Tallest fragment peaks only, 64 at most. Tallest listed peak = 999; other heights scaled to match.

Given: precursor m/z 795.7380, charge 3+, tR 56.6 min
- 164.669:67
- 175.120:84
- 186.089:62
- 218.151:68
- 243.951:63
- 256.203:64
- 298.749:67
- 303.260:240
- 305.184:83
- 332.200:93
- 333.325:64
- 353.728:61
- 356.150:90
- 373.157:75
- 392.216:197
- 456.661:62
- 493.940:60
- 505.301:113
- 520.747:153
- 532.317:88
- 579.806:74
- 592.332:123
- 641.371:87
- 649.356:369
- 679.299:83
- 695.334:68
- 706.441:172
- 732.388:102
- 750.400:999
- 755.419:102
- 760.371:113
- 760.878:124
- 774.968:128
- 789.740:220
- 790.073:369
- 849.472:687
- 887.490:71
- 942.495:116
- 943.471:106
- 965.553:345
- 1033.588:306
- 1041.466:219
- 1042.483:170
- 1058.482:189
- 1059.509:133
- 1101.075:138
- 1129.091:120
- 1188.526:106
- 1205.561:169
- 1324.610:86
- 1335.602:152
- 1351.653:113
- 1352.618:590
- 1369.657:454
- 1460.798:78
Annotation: 218.151 [y2]; 305.184 [y3]; 392.216 [y4]; 505.301 [y5]; 592.332 [y6]; 649.356 [y7]; 750.400 [y8]; 849.472 [y9]; 1033.588 [y10]; 942.495 [y17²⁺]; 1129.091 [y21²⁺]; 186.089 [b2]; 943.471 [b9]; 1058.482 [b10]; 1205.561 [b11]; 1352.618 [b12]; 732.388 [y8-H2O]; 1041.466 [b10-NH3]; 520.747 [b10-H2O²⁺]; 1188.526 [b11-NH3]; 1335.602 [b12-NH3]; 760.371 [b13-NH3²⁺]; 789.740 [precursor-H2O³⁺]; 790.073 [precursor-NH3³⁺]; 332.200 [internal FK(+56.03)]; 532.317 [internal FK(+56.03)VT]; 760.878 [b13-NH3²⁺ M+1]
Match: QGSTQGRLDDFFK(+56.03)VTGSLSSAK
How sure: 90%
Modifications: propionylation on K13
Molecular formula: C103H165N29O36
Calculated monoisotopic mass: 2384.1972 Da
Precursor error: -2.1 ppm
Share of listed intensity explained: 65%
Bond coverage: 15 of 21
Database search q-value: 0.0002
Protein match: Flap endonuclease 1 (FEN1, P39748)

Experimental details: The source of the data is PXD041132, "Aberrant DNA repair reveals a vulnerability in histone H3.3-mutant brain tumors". This one is from Homo sapiens. Conditions of this sample: run type: blank. Digest: trypsin. Instrument: Q Exactive HF, HCD.